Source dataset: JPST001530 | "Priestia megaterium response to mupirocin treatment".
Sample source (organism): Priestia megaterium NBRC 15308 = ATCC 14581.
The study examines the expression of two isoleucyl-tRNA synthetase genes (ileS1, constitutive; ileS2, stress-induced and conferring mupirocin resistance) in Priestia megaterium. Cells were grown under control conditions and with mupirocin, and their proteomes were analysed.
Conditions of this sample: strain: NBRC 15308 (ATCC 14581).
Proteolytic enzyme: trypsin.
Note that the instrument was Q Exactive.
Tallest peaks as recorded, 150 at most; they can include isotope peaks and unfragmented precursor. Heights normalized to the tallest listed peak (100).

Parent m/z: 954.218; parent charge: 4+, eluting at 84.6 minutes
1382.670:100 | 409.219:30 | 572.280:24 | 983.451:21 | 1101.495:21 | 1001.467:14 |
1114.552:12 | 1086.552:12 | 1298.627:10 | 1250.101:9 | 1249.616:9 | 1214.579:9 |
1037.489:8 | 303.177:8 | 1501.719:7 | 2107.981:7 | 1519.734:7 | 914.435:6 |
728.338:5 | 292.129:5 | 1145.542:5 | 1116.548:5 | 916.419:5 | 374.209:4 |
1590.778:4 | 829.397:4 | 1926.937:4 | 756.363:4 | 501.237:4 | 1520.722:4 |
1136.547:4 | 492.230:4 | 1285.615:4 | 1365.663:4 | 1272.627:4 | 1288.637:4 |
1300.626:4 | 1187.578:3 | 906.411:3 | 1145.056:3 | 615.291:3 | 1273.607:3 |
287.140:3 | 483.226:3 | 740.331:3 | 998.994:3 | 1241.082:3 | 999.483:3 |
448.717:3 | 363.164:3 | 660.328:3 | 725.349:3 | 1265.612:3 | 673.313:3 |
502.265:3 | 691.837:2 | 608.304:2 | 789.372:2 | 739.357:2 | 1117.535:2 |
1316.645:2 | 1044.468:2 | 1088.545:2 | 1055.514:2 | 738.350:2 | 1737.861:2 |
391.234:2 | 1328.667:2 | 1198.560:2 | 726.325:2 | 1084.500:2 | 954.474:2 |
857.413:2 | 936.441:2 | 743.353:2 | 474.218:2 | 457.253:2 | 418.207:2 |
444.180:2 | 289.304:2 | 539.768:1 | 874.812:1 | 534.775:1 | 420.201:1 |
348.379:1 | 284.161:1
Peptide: SGVGRDPSTGSITTPIYQASTFAHPALGQSTGFDYAR
P(correct): 0.99
Modifications: none | Formula: C167H253N47O56 | Monoisotopic mass: 3812.8394 Da | Cleavages seen: 22 of 36 | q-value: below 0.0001 | Protein: Glycine cleavage system P-family protein (BG04_3710, A0A0B6AFC5) | Taxon: Priestia megaterium | Measured neutral mass: 3812.843 Da
Identified fragments:
y13 1382.670
y3 409.219
b6 572.280
b11-H2O 983.451
y10 1101.495
b11 1001.467
b12 1114.552
a12 1086.552
b14-H2O 1298.627
y23 2+ 1249.616
y11 1214.579
y14-H2O 1501.719
y20-NH3 2107.981
y14 1519.734
b10 914.435
y6 728.338
YQ internal 292.129
y8 916.419
PIY internal 374.209
y15 1590.778
y7 829.397
b8 756.363
b11 2+ 501.237
b11-H2O 2+ 492.230
y12 1285.615
y13-NH3 1365.663
b26 2+ 1300.626
y19 2+ 998.994
y23-NH3 2+ 1241.082
b10-H2O 2+ 448.717
YQA internal 363.164
PIYQ internal 502.265
y13 2+ 691.837
b13 2+ 608.304
b14 1316.645
y9 1044.468
b8-H2O 738.350
y16 1737.861
b13-NH3 1198.560
b9 857.413
b5 457.253
b9-H2O 2+ 420.201